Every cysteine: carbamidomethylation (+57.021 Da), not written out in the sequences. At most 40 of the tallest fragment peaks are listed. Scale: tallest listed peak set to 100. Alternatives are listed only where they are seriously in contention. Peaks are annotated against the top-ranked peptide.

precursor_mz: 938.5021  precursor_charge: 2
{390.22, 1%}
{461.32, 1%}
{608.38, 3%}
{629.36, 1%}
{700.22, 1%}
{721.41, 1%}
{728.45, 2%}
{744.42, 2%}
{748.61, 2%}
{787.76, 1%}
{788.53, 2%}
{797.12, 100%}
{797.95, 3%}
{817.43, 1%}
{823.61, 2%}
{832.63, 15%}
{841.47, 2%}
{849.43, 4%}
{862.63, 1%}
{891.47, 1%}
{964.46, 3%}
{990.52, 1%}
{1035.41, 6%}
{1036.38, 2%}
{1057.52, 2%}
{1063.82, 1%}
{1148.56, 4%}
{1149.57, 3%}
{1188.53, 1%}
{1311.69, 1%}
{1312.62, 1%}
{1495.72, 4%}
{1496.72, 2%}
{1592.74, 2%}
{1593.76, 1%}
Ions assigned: y4 at 390.22, y6 +FA at 608.38, y7 +L at 721.41, y8 +Q at 849.43, y9 +D at 964.46, y10 +A at 1035.41, y11 +I at 1148.56, y14 +PSY at 1495.72, y14(2+) at 748.61, y15(2+) +P at 797.12, y16(2+) +A at 832.63, b8 at 841.47, y10 M+1 at 1036.38, y11 M+1 at 1149.57, y14 M+1 at 1496.72
Candidate: LVAPPSYIADQLFASAGR
Confidence: firm, 99%
Chemical formula: C86H134N22O25 | Matched intensity: 84% | Bonds covered: 10 of 17 | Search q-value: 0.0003 | Protein match: 3-ketoacyl-CoA reductase (TCDM_06071, V5BCN8) | Taxon: Trypanosoma cruzi | Order not fixed by the main ion series: L1-V2, P5-Y7, F13-A14, S15-R18

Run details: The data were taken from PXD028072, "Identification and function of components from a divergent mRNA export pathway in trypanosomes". Taxon: Trypanosoma cruzi Dm28c. Affinity-purified proteins were run into 4–12% NuPAGE gel, silver-stained, excised and digested in-gel with trypsin; peptides were analysed by nano LC-MS/MS on C18 with an Orbitrap (data-dependent CID). Experimental condition: strain: Dm28c; treatment: pull-down bait TcSub2. The protein sample was treated with trypsin for digestion. For these measurements the instrument was LTQ Orbitrap XL ETD. Fragment masses are of low resolution, good to about 0.5 m/z.